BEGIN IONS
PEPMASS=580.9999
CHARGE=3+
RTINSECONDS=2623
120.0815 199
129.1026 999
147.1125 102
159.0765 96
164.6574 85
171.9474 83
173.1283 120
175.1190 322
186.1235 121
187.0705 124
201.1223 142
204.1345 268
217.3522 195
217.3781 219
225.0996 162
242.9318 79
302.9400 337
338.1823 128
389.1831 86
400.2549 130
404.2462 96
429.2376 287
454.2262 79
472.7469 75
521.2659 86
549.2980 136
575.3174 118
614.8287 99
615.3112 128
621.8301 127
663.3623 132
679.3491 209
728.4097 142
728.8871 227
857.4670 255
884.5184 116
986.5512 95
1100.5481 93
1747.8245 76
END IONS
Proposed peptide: TGKLLKGGEPDLQTVGK
Reliability: 99%
PTMs: none | Formula: C76H133N21O25 | Share of listed intensity explained: 43% | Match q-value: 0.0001 | Neutral mass: 1739.978 Da | Order not shown by the fragments: T1-G2, K3-L4, G7-E9, P10-Q13, T14-V15
Fragment assignments: y1-H2O (129.1026), y8^2+ (429.2376), y2 (204.1345), y8 (857.4670), b4 (400.2549), y2-H2O (186.1235), prec-NH3^3+ (575.3174), b9 (884.5184), y1 (147.1125), y12^2+ (614.8287), b2 (159.0765), y4 (404.2462), y11 (1100.5481), internal PDLQ (454.2262)

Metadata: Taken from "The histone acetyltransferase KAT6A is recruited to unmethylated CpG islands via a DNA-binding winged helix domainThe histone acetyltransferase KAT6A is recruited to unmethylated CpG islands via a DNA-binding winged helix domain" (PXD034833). Species sampled: Homo sapiens. Experimental condition: strain: HEK293; material: cells; extract: FLAG immunoprecipitation. Protease used: trypsin. Data were collected with HCD fragmentation on Q Exactive HF.